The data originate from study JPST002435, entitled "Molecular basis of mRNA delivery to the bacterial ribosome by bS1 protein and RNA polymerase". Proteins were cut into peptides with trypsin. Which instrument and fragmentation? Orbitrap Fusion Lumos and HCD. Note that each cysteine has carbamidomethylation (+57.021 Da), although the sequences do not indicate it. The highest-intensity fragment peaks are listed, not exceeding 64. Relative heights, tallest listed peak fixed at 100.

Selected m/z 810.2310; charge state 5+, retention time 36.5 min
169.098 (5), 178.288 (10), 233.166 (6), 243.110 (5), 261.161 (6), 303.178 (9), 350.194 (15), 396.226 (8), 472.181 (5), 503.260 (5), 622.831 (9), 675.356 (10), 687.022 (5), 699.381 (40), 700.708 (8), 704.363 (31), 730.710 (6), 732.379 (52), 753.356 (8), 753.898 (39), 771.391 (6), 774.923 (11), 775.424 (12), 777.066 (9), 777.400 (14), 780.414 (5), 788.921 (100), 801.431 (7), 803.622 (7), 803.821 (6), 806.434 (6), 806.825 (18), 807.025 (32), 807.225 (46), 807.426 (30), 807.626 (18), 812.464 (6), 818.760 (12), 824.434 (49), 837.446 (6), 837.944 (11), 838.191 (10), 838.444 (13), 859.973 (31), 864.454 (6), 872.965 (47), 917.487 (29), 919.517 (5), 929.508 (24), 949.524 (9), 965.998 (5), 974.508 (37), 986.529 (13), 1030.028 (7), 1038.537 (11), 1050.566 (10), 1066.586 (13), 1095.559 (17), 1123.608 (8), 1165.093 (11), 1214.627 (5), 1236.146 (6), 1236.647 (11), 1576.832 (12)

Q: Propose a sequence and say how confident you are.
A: LFLTHGHLFGPENLPALNQNDVLVYGHTHLPVAEQR (prob. 0.99)

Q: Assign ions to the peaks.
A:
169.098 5 internal PA
178.288 10 unknown
233.166 6 a2
243.110 5 internal NQ
261.161 6 b2
303.178 9 y2
350.194 15 y6++
396.226 8 internal NLPA
472.181 5 internal NQND
503.260 5 y4
622.831 9 y11++
675.356 10 b12++
687.022 5 unknown
699.381 40 y6
700.708 8 b19+++
704.363 31 y12++
730.710 6 y19+++
732.379 52 b13++
753.356 8 unknown
753.898 39 y13++
771.391 6 unknown
774.923 11 unknown
775.424 12 unknown
777.066 9 b21+++
777.400 14 b21+++ 13C
780.414 5 b14-NH3++
788.921 100 b14++
801.431 7 y14-H2O++
803.622 7 unknown
803.821 6 unknown
806.434 6 b7
806.825 18 prec-NH3^5
807.025 32 prec-NH3^5 13C
807.225 46 prec-NH3^5 13C2
807.426 30 prec-NH3^5 13C3
807.626 18 unknown
812.464 6 y7
818.760 12 unknown
824.434 49 y22+++
837.446 6 b15++
837.944 11 b15++ 13C
838.191 10 unknown
838.444 13 b15++ 13C2
859.973 31 y15++
864.454 6 b16-NH3++
872.965 47 b16++
917.487 29 y16++
919.517 5 b8
929.508 24 b17++
949.524 9 y8
965.998 5 y17-NH3++
974.508 37 y17++
986.529 13 b18++
1030.028 7 y18-NH3++
1038.537 11 y18++
1050.566 10 y9
1066.586 13 b9
1095.559 17 y19++
1123.608 8 b10
1165.093 11 b21++
1214.627 5 b22++
1236.146 6 y22++
1236.647 11 y22++ 13C
1576.832 12 b14

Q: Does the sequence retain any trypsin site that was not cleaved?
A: No missed sites.

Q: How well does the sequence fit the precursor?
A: Theory gives m/z 810.2256; the error is then +6.7 ppm.

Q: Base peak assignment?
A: For m/z 788.921, the assignment is b14++: the first 14 residues (LFLTHGHLFGPENL), charge 2+.

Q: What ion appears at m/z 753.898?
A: That's y13++ at m/z 753.898, in other words the last 13 residues (VYGHTHLPVAEQR), charge 2+.